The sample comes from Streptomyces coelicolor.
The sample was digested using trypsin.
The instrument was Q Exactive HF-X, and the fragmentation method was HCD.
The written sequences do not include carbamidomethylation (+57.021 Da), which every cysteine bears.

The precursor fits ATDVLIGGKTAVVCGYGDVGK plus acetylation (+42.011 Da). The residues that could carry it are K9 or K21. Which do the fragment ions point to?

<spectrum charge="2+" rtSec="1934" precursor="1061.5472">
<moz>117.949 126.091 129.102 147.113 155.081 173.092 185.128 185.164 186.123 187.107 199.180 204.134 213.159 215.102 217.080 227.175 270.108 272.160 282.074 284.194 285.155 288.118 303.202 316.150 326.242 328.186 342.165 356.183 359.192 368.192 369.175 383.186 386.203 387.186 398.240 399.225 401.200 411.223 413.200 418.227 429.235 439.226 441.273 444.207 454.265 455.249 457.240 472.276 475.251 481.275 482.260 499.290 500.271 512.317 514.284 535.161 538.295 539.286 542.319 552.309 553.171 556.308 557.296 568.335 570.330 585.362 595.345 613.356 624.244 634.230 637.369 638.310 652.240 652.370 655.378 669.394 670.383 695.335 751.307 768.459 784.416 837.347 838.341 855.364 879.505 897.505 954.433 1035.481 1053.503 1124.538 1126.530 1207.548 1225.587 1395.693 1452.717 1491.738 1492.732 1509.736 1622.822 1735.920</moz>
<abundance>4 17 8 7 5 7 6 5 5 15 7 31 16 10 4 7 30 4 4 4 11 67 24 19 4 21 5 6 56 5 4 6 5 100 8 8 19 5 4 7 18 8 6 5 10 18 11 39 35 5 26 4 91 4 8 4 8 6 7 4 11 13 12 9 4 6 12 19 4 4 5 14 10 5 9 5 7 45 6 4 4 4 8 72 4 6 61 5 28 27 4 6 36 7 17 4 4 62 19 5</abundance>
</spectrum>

It sits on K9: ATDVLIGGK(ac)TAVVCGYGDVGK. Looking at y7 at 695.335, y8 at 855.364 and y9 at 954.433, the match is with K9, not with K21.

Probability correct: 0.99
Fragment ions: immonium K(ac)-NH3 126.091 | y1-H2O 129.102 | y1 147.113 | b2-H2O 155.081 | b2 173.092 | internal VL-CO 185.164 | y2-H2O 186.123 | y2-NH3 187.107 | internal LI-CO 199.180 | y2 204.134 | internal VL 213.159 | internal DV 215.102 | internal TD 217.080 | internal LI 227.175 | b3-H2O 270.108 | internal K(ac)T 272.160 | internal LIG 284.194 | internal GGK(ac) 285.155 | b3 288.118 | y3 303.202 | internal TDV 316.150 | internal VLI 326.242 | internal DVL 328.186 | a4 359.192 | b4-H2O 369.175 | internal GGK(ac)T 386.203 | b4 387.186 | internal IGGK(ac) 398.240 | y4-NH3 401.200 | y4 418.227 | internal TDVL 429.235 | internal DVLI 441.273 | y5-H2O 457.240 | a5 472.276 | y5 475.251 | b5-H2O 482.260 | b5 500.271 | a6 585.362 | b6-H2O 595.345 | b6 613.356 | y6 638.310 | b7-H2O 652.370 | b7 670.383 | y7 695.335 | y8-H2O 837.347 | y8-NH3 838.341 | y8 855.364 | b9 897.505 | y9 954.433 | y10 1053.503 | y11 1124.538 | y12 1225.587 | y13 1395.693 | y14 1452.717 | y15 1509.736 | y16 1622.822